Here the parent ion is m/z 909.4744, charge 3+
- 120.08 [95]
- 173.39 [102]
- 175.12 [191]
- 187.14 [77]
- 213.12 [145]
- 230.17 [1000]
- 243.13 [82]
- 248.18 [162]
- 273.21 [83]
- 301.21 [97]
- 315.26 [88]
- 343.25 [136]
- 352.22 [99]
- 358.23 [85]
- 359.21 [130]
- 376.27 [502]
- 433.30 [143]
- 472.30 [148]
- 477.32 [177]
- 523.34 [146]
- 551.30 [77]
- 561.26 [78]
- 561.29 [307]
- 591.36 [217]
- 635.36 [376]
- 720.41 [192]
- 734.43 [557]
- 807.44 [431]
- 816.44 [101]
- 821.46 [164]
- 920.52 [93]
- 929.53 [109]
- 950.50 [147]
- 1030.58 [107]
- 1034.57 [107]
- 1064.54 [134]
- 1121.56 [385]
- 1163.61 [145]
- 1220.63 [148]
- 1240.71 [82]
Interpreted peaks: intact tag (230.17), internal-IE (243.13), b1 (359.21), y1 (376.27), b2 (472.30), y2 (477.32), y3 (591.36), b3 (635.36), y4 (720.41), b4 (734.43), y5 (807.44), b5 (821.46), y6 (920.52), b6 (950.50), y7 (1034.57), b7 (1064.54), b8 (1121.56), y8 (1163.61), b9 (1220.63)
Putative IDs:
  (+229.16)-ELYVSENGVETIENLSENTK(+229.16) (prob. 0.99)
Mods: a TMT 6/10/11-plex tag on the N-terminus and a TMT 6/10/11-plex tag on K20 | Calculated mass: 2725.4064 Da | Matched intensity: 67% | Bonds covered: 17 of 19 | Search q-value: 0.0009 | From protein: Dynein axonemal assembly factor 1 homolog (sds22, Q9U3W5) | Location: 219-238 | Species: Drosophila melanogaster

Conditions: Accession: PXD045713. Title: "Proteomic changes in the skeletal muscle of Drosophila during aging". Taxonomy: Drosophila melanogaster. Experimental condition: run type: fraction series; strain: w1118; material: thorax (skeletal muscle), male; mixed conditions: age 1 week and 8 weeks; fraction: 4. The peptides result from digestion with trypsin. Spectra from Orbitrap Fusion, fragmentation method HCD.